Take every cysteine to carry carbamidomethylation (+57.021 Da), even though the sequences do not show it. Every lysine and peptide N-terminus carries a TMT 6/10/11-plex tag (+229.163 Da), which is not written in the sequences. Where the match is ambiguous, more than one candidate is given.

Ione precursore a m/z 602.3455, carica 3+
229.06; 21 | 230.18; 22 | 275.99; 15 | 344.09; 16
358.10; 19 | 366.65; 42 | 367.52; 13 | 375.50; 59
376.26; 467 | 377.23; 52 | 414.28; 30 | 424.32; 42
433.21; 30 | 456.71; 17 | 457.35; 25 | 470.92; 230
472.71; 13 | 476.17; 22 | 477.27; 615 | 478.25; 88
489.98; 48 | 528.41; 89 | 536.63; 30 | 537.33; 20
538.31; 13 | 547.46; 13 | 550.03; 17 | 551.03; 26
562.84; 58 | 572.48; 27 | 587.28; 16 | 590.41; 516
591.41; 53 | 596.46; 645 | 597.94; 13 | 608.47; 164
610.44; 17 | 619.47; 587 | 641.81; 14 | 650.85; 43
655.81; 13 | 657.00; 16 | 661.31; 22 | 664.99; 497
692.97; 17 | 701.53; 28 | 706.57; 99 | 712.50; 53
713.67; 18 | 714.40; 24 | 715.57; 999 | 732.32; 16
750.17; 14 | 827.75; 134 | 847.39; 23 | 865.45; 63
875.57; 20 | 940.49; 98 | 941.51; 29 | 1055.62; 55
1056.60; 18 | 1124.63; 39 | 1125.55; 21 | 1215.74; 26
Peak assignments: y1 +K = 376.26; y2 +T = 477.27; y3 +L = 590.41; y5 +DC = 865.45; y5 2+ = 433.21; y6 2+ +I = 489.98; b4 = 712.50; b5 2+ +D = 414.28; b6 +I = 940.49; b6 2+ = 470.92; b7 +D = 1055.62; b7 2+ = 528.41; b8 +C = 1215.74; b8 2+ = 608.47; b9 2+ +L = 664.99; b10 2+ +T = 715.57; y3-H2O = 572.48; y5-H2O 2+ = 424.32; b10-H2O 2+ = 706.57; prec-H2O 3+ = 596.46; y1 M+1 = 377.23; y2 M+1 = 478.25; y3 M+1 = 591.41; b4 M+1 = 713.67; b6 M+1 = 941.51; b7 M+1 = 1056.60
Best hit: QLQIDIDCLTK
P(correct): 99%
Modified residues: only the fixed ones
Molecular formula: C73[13C]8H139N17[15N]2O24S
Calculated monoisotopic mass: 1804.0170 Da
Precursor mass error: -1.3 ppm
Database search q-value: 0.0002
Protein: TGF-beta-activated kinase 1 and MAP3K7-binding protein 2 (TAB2, Q9NYJ8)
Position in protein: 601-611
Organism: Homo sapiens
Residues the ladder does not order: Q1-I4

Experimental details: Organism of origin: Homo sapiens. Sample details: material: cell line lysate. Protein digestion was performed with trypsin. Recorded with CID fragmentation (instrument: Orbitrap Fusion). MS2 resolution: low (0.5 m/z tolerance).